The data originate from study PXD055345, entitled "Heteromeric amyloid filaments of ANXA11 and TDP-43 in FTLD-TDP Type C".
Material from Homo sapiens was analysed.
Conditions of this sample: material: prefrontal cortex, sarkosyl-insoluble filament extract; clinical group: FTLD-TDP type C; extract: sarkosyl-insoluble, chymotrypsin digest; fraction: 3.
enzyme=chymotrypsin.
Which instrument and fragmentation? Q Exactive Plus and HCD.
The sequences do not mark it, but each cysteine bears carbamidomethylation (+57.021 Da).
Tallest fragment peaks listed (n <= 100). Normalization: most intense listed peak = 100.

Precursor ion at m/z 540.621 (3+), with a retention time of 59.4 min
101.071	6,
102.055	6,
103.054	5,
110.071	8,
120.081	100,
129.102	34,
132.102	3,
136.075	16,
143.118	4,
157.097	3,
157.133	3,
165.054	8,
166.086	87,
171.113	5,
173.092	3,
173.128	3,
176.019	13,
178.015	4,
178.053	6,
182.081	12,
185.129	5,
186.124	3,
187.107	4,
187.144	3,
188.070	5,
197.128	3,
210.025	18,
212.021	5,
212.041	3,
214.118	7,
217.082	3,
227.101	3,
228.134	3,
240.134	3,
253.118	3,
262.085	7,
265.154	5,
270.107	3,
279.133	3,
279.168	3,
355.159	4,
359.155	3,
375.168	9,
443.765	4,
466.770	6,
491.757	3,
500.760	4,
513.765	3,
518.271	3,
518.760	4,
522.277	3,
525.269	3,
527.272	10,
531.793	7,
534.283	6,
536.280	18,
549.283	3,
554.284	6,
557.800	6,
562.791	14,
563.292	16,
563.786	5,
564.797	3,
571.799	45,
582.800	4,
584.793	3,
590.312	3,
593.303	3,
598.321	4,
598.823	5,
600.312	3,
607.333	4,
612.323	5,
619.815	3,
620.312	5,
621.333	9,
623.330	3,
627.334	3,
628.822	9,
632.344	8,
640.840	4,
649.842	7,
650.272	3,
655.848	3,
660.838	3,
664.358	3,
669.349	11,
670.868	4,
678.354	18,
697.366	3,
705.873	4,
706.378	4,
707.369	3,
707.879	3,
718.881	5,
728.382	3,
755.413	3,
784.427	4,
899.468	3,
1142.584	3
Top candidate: QKRGTGGVDTAAVGGVF (confident, 99%)
PTMs: none | Formula: C69H114N22O23 | Theoretical neutral mass: 1618.8427 Da | Explained intensity: 57% | Bond coverage: 8 of 16 | Species: Homo sapiens | Measured neutral mass: 1618.841 Da
Fragment annotation:
mz,ion
101.071,a1
120.081,b2-H2O^2
129.102,internal-GV-CO
143.118,internal-AV-CO
157.097,internal-GV
166.086,y1
171.113,internal-AV
173.092,internal-TA
214.118,internal-GGV
217.082,internal-DT
228.134,internal-AVG
240.134,b2-NH3
265.154,y2
359.155,internal-DTAA
491.757,b10-H2O^2
500.760,b10^2
527.272,b11-H2O^2
536.280,b11^2
562.791,b12-H2O^2
563.292,b12-H2O^2 M+1
571.799,b12^2
612.323,b13-H2O^2
621.333,b13^2
640.840,b14-H2O^2
649.842,b14^2
669.349,b15-H2O^2
678.354,b15^2
718.881,b16-H2O^2
899.468,b9
1142.584,b12